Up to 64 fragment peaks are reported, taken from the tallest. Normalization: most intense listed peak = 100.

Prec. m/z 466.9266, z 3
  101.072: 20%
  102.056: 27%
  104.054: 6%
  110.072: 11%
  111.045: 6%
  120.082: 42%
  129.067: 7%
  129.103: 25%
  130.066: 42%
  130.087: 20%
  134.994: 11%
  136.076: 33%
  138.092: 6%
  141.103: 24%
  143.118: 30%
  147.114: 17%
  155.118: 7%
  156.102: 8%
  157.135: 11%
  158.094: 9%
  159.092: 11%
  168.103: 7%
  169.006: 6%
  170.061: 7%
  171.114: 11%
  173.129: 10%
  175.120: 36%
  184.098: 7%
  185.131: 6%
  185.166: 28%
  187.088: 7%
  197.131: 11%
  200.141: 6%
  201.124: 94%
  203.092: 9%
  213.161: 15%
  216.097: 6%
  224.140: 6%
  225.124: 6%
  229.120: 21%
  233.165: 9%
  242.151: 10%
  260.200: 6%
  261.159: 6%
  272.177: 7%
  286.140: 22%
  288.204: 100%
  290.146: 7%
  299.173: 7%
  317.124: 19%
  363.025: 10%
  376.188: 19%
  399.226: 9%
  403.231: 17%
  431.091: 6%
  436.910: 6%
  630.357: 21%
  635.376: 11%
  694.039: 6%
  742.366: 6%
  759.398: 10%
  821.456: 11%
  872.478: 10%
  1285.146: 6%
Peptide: DLGIQLENIDIR
Certainty: 0.99
Could also be: n/a
Elemental formula: C60H103N17O21; Calculated mass: 1397.7514 Da; Intensity explained: 40%; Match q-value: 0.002; Stretches of unproven order: D1-L2, N8-I9
Annotated peaks:
| m/z | ion |
|---|---|
| 175.120 | y1 |
| 288.204 | y2 |
| 403.231 | y3 |
| 630.357 | y5 |
| 759.398 | y6 |
| 872.478 | y7 |
| 229.120 | b2 |
| 286.140 | b3 |
| 399.226 | b4 |
| 158.094 | y1-NH3 |
| 742.366 | y6-NH3 |
| 201.124 | a2 |
| 299.173 | internal GIQ |
| 101.072 | Imm-Q |
| 102.056 | Imm-E |

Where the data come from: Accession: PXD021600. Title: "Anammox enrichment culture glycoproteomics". Species in the dataset: Candidatus Kuenenia stuttgartensis and Candidatus Brocadia sapporoensis. Recorded for this sample: material: enrichment culture biomass. Protein cleavage by trypsin. The fragmentation method was HCD, and the measurements were made on Q Exactive.